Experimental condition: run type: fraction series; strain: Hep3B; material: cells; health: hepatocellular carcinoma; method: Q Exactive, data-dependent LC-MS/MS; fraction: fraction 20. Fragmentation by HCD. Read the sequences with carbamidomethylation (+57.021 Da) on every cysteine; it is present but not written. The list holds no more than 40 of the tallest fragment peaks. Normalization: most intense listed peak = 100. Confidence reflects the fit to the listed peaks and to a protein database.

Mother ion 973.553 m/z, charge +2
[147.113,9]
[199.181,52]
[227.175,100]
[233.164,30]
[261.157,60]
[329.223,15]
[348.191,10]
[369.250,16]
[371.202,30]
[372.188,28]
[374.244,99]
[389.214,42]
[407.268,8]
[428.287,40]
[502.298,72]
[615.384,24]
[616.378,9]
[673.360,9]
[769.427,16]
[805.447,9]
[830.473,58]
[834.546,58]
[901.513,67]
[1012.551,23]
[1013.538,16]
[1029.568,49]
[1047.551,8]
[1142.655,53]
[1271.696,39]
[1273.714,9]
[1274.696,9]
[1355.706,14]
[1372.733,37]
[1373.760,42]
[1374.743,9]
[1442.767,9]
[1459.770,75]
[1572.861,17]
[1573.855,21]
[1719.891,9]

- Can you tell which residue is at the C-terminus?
  That is lysine (K).

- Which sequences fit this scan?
  LLFLSTELQASQILQNK (firm)

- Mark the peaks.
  [(227.175, "b2"), (374.244, "b3"), (1459.770, "y13"), (502.298, "y4"), (901.513, "y8"), (261.157, "y2"), (830.473, "y7"), (1142.655, "y10"), (199.181, "a2"), (1029.568, "y9"), (389.214, "y3"), (1271.696, "y11"), (1372.733, "y12"), (371.202, "y3-H2O"), (372.188, "y3-NH3"), (615.384, "y5"), (1012.551, "y9-NH3"), (1573.855, "y14+i"), (1572.861, "y14"), (1355.706, "y12-NH3"), (348.191, "internal FLS"), (147.113, "y1")]

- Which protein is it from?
  Protein FAM98B (FAM98B, Q52LJ0), residues 117 to 133.